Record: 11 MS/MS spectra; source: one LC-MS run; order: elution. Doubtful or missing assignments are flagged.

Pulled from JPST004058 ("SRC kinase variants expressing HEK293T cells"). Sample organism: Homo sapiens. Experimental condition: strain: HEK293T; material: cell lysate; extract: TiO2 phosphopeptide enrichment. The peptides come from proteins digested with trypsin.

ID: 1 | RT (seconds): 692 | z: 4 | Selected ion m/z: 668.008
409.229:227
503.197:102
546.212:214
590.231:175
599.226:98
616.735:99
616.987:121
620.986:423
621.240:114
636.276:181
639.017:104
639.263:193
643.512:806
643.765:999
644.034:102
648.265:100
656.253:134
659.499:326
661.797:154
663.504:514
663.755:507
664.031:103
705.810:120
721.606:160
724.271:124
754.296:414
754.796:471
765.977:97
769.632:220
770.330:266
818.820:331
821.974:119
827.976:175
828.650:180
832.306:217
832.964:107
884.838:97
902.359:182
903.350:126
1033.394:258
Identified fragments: 409.229 y3 +PHR, 754.296 y11++, 503.197 y11+++, 818.820 y12++ +E, 546.212 y12+++, 769.632 y18+++, 620.986 y20++++ +SS, 902.359 b9, 1033.394 b10 +M, 832.306 b21+++, 661.797 y10-H3PO4++, 643.512 prec-H3PO4++++, 663.504 prec-H2O++++, 663.755 prec-NH3++++, 621.240 y20++++ iso1, 643.765 prec-H3PO4++++ iso1, 754.796 y11++ iso1
Ranking:
#1 STSSHGTDEMESSSY(ph)RDRS(ph)PHR: 0.40
#2 STSSHGTDEMESSS(ph)YRDRS(ph)PHR: 0.15
#3 STSSHGTDEMESS(ph)SYRDRS(ph)PHR: 0.10
#4 STSSHGTDEMESSS(ph)Y(ph)RDRSPHR: 0.10
Neutral mass: 2668.003 Da

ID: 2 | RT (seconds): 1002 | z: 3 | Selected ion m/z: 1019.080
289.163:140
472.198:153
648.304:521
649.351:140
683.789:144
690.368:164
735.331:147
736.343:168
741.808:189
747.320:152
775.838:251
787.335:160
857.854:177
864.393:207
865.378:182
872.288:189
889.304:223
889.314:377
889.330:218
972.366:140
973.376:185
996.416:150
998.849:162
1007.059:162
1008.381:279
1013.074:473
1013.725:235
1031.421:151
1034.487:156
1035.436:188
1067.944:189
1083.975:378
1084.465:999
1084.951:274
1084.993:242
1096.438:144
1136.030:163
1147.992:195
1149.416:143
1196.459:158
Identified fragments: 289.163 y3 +GGR, 648.304 y7, 735.331 y8 +S, 864.393 y9 +E, 747.320 y14++, 775.838 y15++ +G, 1035.436 y19++, 1083.975 y20++ +P, 1147.992 y21++ +Q, 889.304 b7, 1149.416 b9 +PY, 872.288 b7-NH3, 1013.074 prec-H2O+++
Ranking:
#1 QSSY(ph)SQQPYNNQGQQQNMESSGSQGGR: 0.80
Neutral mass: 3054.218 Da

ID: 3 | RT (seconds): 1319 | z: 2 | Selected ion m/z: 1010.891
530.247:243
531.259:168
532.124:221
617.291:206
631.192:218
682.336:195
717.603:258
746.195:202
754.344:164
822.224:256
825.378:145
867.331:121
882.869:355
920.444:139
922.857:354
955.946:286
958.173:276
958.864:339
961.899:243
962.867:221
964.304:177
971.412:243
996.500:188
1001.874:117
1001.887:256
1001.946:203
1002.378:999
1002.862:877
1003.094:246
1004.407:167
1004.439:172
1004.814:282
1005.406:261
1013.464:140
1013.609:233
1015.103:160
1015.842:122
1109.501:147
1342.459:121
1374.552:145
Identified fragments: 530.247 y4, 617.291 y5 +S, 754.344 y6 +H, 825.378 y7 +A, 532.124 b3 +C(cam)QY(ph), 631.192 b4 +V, 961.899 prec-H3PO4++, 1001.887 prec-H2O++, 1002.378 prec-NH3++
Ranking:
#1 C(cam)QY(ph)VGNC(cam)SFAHSPEER: 0.90
Monoisotopic mass: 2019.7605 Da
Bond coverage: 6 of 15
Neutral mass: 2019.767 Da

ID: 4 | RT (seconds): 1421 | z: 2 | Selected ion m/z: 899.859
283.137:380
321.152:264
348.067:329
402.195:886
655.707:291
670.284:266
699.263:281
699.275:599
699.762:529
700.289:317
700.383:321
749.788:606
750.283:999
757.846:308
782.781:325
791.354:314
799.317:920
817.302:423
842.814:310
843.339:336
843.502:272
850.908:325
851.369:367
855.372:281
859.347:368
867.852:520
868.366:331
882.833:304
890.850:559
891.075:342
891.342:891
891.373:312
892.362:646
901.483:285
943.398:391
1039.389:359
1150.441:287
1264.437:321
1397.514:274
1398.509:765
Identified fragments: 1397.514 y10, 699.263 y10++, 749.788 y11++ +T, 799.317 y12++ +V, 402.195 b4, 892.362 b8, 1150.441 b10 +EE, 283.137 b3-H2O, 1264.437 b11-NH3, 890.850 prec-H2O++, 891.342 prec-NH3++, 750.283 y11++ iso1
Ranking:
#1 NSVTPDM(ox)MEEMY(ph)KK: 0.45
#2 NSVTPDMM(ox)EEMY(ph)KK: 0.45
From protein: Large ribosomal subunit protein uL18 (RPL5, P46777)
Position in protein: 229-242
Neutral mass: 1797.703 Da

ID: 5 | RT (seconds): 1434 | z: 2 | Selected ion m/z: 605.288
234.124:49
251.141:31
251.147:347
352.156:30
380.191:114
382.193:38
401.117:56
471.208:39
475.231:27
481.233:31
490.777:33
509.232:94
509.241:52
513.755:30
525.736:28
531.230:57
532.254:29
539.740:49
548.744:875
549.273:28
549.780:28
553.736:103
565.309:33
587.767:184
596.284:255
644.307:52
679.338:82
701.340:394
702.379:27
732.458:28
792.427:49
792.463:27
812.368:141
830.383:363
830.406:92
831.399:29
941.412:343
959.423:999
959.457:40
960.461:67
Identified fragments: 531.230 y3 +IY(ph)R, 644.307 y4 +I, 701.340 y5 +G, 830.383 y6 +E, 959.423 y7 +E, 548.744 y8++ +H, 251.147 b2 +LH, 380.191 b3 +E, 509.232 b4 +E, 679.338 b6 +GI, 792.427 b7 +I, 401.117 y2-NH3, 812.368 y6-H2O, 941.412 y7-H2O, 471.208 y7-H2O++, 539.740 y8-H2O++, 596.284 prec-H2O++
Ranking:
#1 LHEEGIIY(ph)R: 0.99
Monoisotopic mass: 1208.5591 Da
Bond coverage: 7 of 8
From protein: Valine--tRNA ligase (VARS1, P26640)
Position in protein: 462-470
Neutral mass: 1208.561 Da

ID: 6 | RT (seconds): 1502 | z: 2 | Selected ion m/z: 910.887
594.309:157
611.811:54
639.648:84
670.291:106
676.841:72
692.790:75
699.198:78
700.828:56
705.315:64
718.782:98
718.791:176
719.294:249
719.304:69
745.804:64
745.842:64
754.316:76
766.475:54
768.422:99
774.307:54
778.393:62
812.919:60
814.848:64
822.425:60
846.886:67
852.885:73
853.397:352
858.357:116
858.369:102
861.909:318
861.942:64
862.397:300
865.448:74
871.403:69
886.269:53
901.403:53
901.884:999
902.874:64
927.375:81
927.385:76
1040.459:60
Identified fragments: 594.309 y5, 858.357 y7 +PS(ph), 718.791 y12++, 754.316 y13++ +A, 927.385 y8-H3PO4, 1040.459 y9-H3PO4, 705.315 y13-H3PO4++, 745.804 y13-NH3++, 865.448 b9-H3PO4, 861.909 prec-H3PO4++, 901.884 prec-H2O++, 719.294 y12++ iso1
Ranking:
#1 EALAPNSLS(ph)PS(ph)PQGHR: 0.85
Monoisotopic mass: 1819.7655 Da
Bond coverage: 4 of 15
From protein: Phosphatidylinositol 4,5-bisphosphate 5-phosphatase A (INPP5J, Q15735)
Position in protein: 982-997
Neutral mass: 1819.759 Da

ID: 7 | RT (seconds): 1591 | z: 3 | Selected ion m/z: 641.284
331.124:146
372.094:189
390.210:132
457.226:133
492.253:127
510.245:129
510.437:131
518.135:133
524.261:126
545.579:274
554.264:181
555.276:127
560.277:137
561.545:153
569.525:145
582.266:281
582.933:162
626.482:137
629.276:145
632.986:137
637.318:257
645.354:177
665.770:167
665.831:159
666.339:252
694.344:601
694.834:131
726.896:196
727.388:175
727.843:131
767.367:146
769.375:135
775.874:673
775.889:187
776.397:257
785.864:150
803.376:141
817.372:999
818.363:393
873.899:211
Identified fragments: 637.318 y11++, 665.831 y12++ +G, 694.344 y13++ +G, 775.874 y14++ +Y, 372.094 b2 +Y(ph)Q, 645.354 y13-H3PO4++, 767.367 y14-NH3++, 518.135 b3-NH3
Ranking:
#1 Y(ph)QYGGLNSGRPVT(ph)PPR: 0.85
Monoisotopic mass: 1920.8285 Da
Bond coverage: 4 of 15
From protein: Serine/threonine-protein phosphatase PP1-beta catalytic subunit (PPP1CB, P62140)
Position in protein: 304-319
Neutral mass: 1920.830 Da

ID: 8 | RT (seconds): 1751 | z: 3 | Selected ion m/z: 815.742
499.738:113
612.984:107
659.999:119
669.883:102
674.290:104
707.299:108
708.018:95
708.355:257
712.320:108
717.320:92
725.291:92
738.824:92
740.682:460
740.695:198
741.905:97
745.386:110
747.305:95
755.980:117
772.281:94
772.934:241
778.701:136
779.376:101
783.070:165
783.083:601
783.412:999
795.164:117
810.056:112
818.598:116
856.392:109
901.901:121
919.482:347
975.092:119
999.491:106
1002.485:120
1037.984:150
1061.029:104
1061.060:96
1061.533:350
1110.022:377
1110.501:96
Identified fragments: 1002.485 y16++, 1037.984 y17++ +A, 1110.022 y19++ +GS, 1061.029 y19-H3PO4++, 783.083 prec-H3PO4+++, 810.056 prec-NH3+++, 783.412 prec-H3PO4+++ iso1
Ranking:
#1 ILGSAS(ph)PEEEQEKPILDRPTR: 0.45
#2 ILGSASPEEEQEKPILDRPT(ph)R: 0.15
Neutral mass: 2444.204 Da

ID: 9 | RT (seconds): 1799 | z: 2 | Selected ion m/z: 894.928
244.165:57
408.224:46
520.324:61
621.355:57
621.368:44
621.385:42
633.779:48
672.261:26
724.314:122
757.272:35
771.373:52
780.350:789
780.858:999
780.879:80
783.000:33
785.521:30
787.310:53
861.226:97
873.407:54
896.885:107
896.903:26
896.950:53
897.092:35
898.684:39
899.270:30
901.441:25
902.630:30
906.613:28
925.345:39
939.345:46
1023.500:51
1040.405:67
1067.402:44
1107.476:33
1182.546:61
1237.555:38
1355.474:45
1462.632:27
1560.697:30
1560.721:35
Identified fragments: 244.165 y2 +PK, 621.355 y5 +TLY, 901.441 y7 +T(ph)V, 1462.632 y12, 780.350 y13++ +P, 780.858 y13++ iso1
Ranking:
#1 TKPPEGYDT(ph)VTLYPK: 0.55
#2 TKPPEGY(ph)DTVTLYPK: 0.30
From protein: PDZ and LIM domain protein 3 (PDLIM3, Q53GG5)
Position in protein: 349-363
Neutral mass: 1787.841 Da

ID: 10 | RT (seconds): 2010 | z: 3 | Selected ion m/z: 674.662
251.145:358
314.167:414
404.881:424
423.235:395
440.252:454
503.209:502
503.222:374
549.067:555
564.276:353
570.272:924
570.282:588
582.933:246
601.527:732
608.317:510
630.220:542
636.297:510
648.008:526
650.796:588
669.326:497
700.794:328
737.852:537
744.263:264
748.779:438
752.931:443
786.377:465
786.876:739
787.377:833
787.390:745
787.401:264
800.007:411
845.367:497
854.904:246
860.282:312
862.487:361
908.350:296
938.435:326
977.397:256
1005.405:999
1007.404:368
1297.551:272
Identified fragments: 908.350 y6, 1005.405 y7 +P, 503.209 y7++, 737.852 y11++, 786.377 y12++ +P, 854.904 y13++ +H, 570.272 y13+++, 314.167 b3 +AEL, 938.435 b15++, 744.263 y5-NH3, 786.876 y12++ iso1, 787.377 y12++ iso2
Ranking:
#1 AELHPVELKPFQDY(ph)QK: 0.90
Monoisotopic mass: 2020.9659 Da
Bond coverage: 6 of 15
From protein: Protein PRRC2A (PRRC2A, P48634)
Position in protein: 2048-2063
Neutral mass: 2020.964 Da

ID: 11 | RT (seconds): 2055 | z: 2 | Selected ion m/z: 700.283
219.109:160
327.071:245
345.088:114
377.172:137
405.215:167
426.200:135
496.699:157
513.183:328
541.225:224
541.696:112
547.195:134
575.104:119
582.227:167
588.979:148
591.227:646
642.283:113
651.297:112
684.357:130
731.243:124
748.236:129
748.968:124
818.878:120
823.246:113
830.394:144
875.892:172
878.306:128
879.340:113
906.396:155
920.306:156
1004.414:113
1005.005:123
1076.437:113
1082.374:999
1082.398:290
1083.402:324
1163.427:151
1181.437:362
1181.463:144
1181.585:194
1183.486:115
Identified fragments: 377.172 y3 +DSR, 878.306 y6 +EY(ph)E, 513.183 y7++ +F, 1082.374 y8 +G, 541.696 y8++, 1181.463 y9 +V, 591.227 y9++, 219.109 b2 +AF, 731.243 y5-H2O, 1163.427 y9-H2O, 582.227 y9-H2O++, 651.297 prec-H3PO4++
Ranking:
#1 AFVGFEY(ph)EDSR: 0.98
Monoisotopic mass: 1398.5493 Da
Bond coverage: 5 of 10
From protein: Nonsense-mediated mRNA decay factor SMG8 (SMG8, Q8ND04)
Position in protein: 845-855
Neutral mass: 1398.551 Da